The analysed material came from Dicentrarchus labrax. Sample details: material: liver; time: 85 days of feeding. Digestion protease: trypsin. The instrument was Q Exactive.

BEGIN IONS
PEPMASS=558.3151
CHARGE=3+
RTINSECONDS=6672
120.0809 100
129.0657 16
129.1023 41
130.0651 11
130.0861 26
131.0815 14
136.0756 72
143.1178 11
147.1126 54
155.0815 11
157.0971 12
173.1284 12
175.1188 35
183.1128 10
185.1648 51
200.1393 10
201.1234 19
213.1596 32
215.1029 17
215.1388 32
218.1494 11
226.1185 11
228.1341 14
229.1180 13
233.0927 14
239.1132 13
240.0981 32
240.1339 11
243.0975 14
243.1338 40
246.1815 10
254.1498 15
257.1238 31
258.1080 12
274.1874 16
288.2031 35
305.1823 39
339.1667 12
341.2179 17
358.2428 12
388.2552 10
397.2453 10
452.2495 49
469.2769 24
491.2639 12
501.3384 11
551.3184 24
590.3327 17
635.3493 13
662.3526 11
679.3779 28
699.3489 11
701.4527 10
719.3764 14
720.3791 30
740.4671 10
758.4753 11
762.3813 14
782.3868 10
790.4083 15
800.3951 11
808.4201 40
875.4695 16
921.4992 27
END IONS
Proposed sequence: IVQQPSVLEQVFSAK
Match confidence: secure, 99%
Could also be: nothing close
Chemical formula: C76H125N19O23; Precursor error: +2.3 ppm; Intensity explained: 59%; Bond coverage: 11 of 14; Source protein: Ubiquitin-like modifier-activating enzyme ATG7 (ATG7, E6ZFB8); Taxon: Dicentrarchus labrax
Fragment ions: {"120.08": "immonium F", "129.10": "y(1)-H2O+", "130.09": "y(1)-NH3+", "147.11": "y(1)+", "185.16": "a(2)+", "200.14": "y(2)-H2O+", "201.12": "y(2)-NH3+", "213.16": "b(2)+", "215.14": "LE-CO internal", "218.15": "y(2)+", "226.12": "QP internal", "228.13": "VQ internal", "240.10": "EQ-H2O internal", "243.13": "LE internal", "257.12": "QQ internal", "258.11": "EQ internal", "305.18": "y(3)+", "341.22": "b(3)+", "397.25": "PSVL internal", "452.25": "y(4)+", "469.28": "b(4)+", "551.32": "y(5)+", "635.35": "b(6)-H2O+", "662.35": "y(6)-NH3+", "679.38": "y(6)+", "790.41": "y(7)-H2O+", "808.42": "y(7)+", "921.50": "y(8)+"}